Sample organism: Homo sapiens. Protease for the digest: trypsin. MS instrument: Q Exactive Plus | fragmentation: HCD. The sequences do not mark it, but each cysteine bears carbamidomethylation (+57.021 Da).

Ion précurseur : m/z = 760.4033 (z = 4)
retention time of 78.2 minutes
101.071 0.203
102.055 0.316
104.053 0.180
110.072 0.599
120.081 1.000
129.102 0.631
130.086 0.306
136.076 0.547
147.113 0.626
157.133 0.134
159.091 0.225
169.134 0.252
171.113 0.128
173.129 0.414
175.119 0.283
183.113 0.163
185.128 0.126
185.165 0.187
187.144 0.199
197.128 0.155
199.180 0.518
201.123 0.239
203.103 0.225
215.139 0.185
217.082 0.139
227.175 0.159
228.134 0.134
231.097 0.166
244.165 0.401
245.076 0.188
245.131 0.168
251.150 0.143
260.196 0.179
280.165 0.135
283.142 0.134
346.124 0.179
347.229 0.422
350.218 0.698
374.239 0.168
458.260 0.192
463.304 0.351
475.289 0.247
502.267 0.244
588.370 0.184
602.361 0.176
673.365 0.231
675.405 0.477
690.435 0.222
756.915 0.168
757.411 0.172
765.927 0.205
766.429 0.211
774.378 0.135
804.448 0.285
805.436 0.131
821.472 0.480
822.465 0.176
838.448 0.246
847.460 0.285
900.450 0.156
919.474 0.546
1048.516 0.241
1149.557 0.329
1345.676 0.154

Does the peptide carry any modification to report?
Negative.

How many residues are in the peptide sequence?
Residue count: 27.

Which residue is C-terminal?
That is lysine (K).

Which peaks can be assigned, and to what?
101.071  imm(Q)
102.055  imm(E)
104.053  imm(M)
110.072  imm(H)
129.102  y1-H2O
130.086  y1-NH3
136.076  imm(Y)
147.113  y1
169.134  int(PV-CO)
173.129  int(VT-CO)
183.113  int(VT-H2O)
185.165  a2
187.144  int(TI-CO)
197.128  int(PV)
199.180  int(IL-CO)
201.123  int(VT)
203.103  int(TE-CO)
215.139  int(TI)
217.082  int(ES)
227.175  int(IL)
228.134  int(LN)
231.097  int(TE)
245.076  int(ED)
251.150  int(HI)
260.196  y2
346.124  int(TED)
347.229  y3
350.218  b3
458.260  y4-NH3
463.304  b4
475.289  y4
588.370  y5
675.405  y6
690.435  b6
756.915  b14-H2O 2+
757.411  b14-NH3 2+
765.927  b14 2+
766.429  b14 2+ iso1
804.448  y7
821.472  b7
838.448  b15-H2O 2+
847.460  b15 2+
919.474  y8
1048.516  y9
1149.557  y10
1345.676  y12

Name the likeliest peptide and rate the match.
LVHILNMVTGTIHTYPVTEDESLQSLK, probability 99%